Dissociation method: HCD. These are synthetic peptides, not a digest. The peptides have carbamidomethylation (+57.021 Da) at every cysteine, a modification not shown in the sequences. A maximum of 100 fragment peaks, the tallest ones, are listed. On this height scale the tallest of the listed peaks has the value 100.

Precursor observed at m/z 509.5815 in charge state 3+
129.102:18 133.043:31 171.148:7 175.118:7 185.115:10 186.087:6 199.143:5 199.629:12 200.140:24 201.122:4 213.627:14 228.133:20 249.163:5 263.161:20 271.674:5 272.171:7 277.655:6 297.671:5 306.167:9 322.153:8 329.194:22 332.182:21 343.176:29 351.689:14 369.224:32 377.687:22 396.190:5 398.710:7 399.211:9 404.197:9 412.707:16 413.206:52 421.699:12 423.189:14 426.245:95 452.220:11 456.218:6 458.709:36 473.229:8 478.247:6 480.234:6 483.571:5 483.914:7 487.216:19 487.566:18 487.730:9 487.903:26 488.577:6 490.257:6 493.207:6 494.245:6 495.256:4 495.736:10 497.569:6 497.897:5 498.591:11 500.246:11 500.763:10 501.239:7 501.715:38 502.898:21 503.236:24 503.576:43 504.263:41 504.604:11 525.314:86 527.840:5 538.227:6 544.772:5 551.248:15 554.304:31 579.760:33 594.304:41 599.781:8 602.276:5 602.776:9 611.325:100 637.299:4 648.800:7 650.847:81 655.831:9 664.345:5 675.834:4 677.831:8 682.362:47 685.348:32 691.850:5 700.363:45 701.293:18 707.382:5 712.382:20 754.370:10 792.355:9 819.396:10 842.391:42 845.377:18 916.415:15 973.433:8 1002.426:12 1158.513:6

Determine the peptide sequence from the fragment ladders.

The precursor's neutral mass is 1525.723 Da, given m/z 509.5815 and charge 3+.

y series, C-terminal residue first, counted from water plus a proton (19.018):
y1 175.118: +156.100 = R
y2 272.171: +97.053 = P
y3 369.224: +97.053 = P
y5 554.304: +185.080 = a gap consistent with A + N, or G + Q
y6 611.325: +57.021 = G
y7 682.362: +71.037 = A
y8 842.391: +160.029 = C(+57.02)
y9 1002.426: +160.035 = C(+57.02)
How far from the last y ion to MH+? 524.30 = a gap (residues unknown)

Beginning at a proton (1.007), read the b ions from the N-terminus:
b ion 329.194: +328.187 = a gap (residues unknown)
b ion 426.245: +97.051 = P
b ion 525.314: +99.069 = V
b ion 685.348: +160.034 = C(+57.02)
b ion 845.377: +160.029 = C(+57.02)
b ion 916.415: +71.038 = A
b ion 973.433: +57.018 = G
b ion 1158.513: +185.080 = a gap consistent with A + N, or G + Q
From the last b ion up to MH+ less water: 350.21 = a gap (residues unknown)

Combined: {328.187}PVCCAG{185.080}PPR. These steps give only the mass of each gap.

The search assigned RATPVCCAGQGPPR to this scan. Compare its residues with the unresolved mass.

- RAT: calculated 328.186, observed 328.187
- QG: calculated 185.080, observed 185.080
The whole peptide comes to 1525.724 Da, against 1525.723 measured.

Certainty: 0.99
Peak assignments:
133.043 → immonium C(cam)
175.118 → y1
185.115 → y3^2
186.087 → internal-GQ
213.627 → b4^2
263.161 → b5^2
272.171 → y2
277.655 → y5^2
306.167 → y6^2
329.194 → b3
343.176 → b6^2
369.224 → y3
421.699 → y8^2
423.189 → b7^2
426.245 → b4
458.709 → b8^2
487.216 → b9^2
493.207 → y9-NH3^2
501.715 → y9^2
503.576 → precursor-H2O^3
525.314 → b5
551.248 → b10^2
554.304 → y5
579.760 → b11^2
594.304 → y6-NH3
599.781 → y11^2
611.325 → y6
682.362 → y7
685.348 → b6
842.391 → y8
845.377 → b7
916.415 → b8
973.433 → b9
1002.426 → y9
1158.513 → b11